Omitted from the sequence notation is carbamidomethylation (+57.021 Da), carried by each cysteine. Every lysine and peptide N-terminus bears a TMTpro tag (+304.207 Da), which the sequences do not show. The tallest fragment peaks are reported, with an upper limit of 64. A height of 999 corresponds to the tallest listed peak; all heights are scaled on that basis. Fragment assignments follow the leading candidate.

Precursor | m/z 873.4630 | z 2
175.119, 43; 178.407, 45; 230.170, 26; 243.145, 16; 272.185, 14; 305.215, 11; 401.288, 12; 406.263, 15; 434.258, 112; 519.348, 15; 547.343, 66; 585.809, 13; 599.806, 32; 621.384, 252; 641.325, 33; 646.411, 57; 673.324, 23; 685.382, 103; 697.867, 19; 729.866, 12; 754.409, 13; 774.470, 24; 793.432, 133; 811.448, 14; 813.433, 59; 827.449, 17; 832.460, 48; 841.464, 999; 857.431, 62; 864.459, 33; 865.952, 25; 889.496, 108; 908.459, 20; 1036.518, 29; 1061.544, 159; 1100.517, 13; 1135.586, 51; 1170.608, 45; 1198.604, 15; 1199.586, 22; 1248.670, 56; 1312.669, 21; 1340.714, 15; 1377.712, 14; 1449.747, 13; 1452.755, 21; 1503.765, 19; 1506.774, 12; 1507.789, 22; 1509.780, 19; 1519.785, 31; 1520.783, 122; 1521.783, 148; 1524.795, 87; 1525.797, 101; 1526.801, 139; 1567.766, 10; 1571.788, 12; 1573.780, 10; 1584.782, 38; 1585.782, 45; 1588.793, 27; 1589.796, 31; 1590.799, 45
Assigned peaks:
y1	175.119
intact tag	305.215
y3	401.288
a1	406.263
b1	434.258
a2	519.348
b2	547.343
b8^2	599.806
y5-CH4SO	621.384
b3	646.411
b9^2	673.324
y5	685.382
b10^2	729.866
b4	774.470
y7-CH4SO	793.432
parent-CH4SO^2	841.464
y7	857.431
parent-H2O^2	864.459
b5	889.496
y8-CH4SO	908.459
y9-CH4SO	1036.518
b7	1061.544
y9	1100.517
y10-CH4SO	1135.586
a8	1170.608
b8	1198.604
y10	1199.586
y11-CH4SO	1248.670
y11	1312.669
Proposed peptides:
  EIVQDGDHM[+15.9949]IIR (99%)
Modifications: oxidation on M9; Chemical formula: C68[13C]7H125N19[15N]2O24S; Error: +0.7 ppm; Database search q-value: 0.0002; From protein: Retinol-binding protein 1 (RBP1, P09455); Residues: 42-53; Residues whose order the peaks leave open: G6-D7

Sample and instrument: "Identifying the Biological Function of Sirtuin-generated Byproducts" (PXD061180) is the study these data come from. Sample: Homo sapiens. Sample details: strain: HCT116; material: cell lysate; extract: soluble fraction after 48-58 °C heat gradient; multiplexed treatments: water control, O-acetyl-ADP-ribose, ADP-ribose, nicotinamide, NAD, AMP (1 mM each). The proteins had been digested by trypsin. Mass spectrometer: Orbitrap Fusion Lumos. Fragmentation method: HCD.